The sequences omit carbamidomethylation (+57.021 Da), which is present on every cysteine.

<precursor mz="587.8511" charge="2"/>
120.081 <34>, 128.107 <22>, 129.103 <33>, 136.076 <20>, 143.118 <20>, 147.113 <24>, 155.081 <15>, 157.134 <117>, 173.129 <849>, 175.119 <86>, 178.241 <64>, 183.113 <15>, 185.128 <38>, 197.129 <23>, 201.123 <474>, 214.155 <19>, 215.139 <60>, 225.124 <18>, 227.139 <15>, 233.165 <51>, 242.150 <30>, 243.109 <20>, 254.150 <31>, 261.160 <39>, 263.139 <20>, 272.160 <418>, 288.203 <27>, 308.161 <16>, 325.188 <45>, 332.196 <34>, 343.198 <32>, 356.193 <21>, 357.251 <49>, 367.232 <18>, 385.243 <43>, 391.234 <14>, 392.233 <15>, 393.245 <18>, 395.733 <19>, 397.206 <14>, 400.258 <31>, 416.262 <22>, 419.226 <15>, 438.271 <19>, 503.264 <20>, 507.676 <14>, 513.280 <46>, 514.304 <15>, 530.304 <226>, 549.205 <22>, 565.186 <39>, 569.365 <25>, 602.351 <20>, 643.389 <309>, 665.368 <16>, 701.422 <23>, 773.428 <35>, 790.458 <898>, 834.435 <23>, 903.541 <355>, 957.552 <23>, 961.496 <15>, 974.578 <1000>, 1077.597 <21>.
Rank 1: TVAIFINQLR
Assignment confidence: 0.99
Modified residues: none | Chemical formula: C54H91N15O14 | Monoisotopic mass: 1173.6870 Da | Mass error: +0.6 ppm | Share of listed intensity explained: 87% | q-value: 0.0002 | Measured neutral mass: 1173.688 Da | Order taken from the database: T1-V2
Ion assignments:
120.081 <34> <immonium F>, 128.107 <22> <?>, 129.103 <33> <?>, 136.076 <20> <?>, 143.118 <20> <?>, 147.113 <24> <?>, 155.081 <15> <?>, 157.134 <117> <AI-CO internal>, 173.129 <849> <a(2)>, 175.119 <86> <y(1)>, 178.241 <64> <?>, 183.113 <15> <b(2)-H2O>, 185.128 <38> <AI internal>, 197.129 <23> <?>, 201.123 <474> <b(2)>, 214.155 <19> <QL-CO internal>, 215.139 <60> <?>, 225.124 <18> <?>, 227.139 <15> <?>, 233.165 <51> <IF-CO internal>, 242.150 <30> <QL internal>, 243.109 <20> <NQ internal>, 254.150 <31> <b(3)-H2O>, 261.160 <39> <IF internal>, 263.139 <20> <?>, 272.160 <418> <b(3)>, 288.203 <27> <y(2)>, 308.161 <16> <?>, 325.188 <45> <?>, 332.196 <34> <AIF internal>, 343.198 <32> <?>, 356.193 <21> <INQ internal>, 357.251 <49> <a(4)>, 367.232 <18> <b(4)-H2O>, 385.243 <43> <b(4)>, 391.234 <14> <?>, 392.233 <15> <?>, 393.245 <18> <?>, 395.733 <19> <y(6)²⁺>, 397.206 <14> <?>, 400.258 <31> <?>, 416.262 <22> <y(3)>, 419.226 <15> <?>, 438.271 <19> <?>, 503.264 <20> <FINQ internal>, 507.676 <14> <?>, 513.280 <46> <y(4)-NH3>, 514.304 <15> <b(5)-H2O>, 530.304 <226> <y(4)>, 549.205 <22> <?>, 565.186 <39> <?>, 569.365 <25> <?>, 602.351 <20> <?>, 643.389 <309> <y(5)>, 665.368 <16> <?>, 701.422 <23> <?>, 773.428 <35> <y(6)-NH3>, 790.458 <898> <y(6)>, 834.435 <23> <?>, 903.541 <355> <y(7)>, 957.552 <23> <y(8)-NH3>, 961.496 <15> <?>, 974.578 <1000> <y(8)>, 1077.597 <21> <?>.

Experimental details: The sample was taken from Moorella thermoacetica ATCC 39073. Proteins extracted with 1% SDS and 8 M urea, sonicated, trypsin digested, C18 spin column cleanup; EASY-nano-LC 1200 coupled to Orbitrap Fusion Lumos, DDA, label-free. Conditions of this sample: strain: ATCC 39073. Proteins were digested with trypsin. The fragmentation method was HCD, and the measurements were made on Orbitrap Fusion Lumos.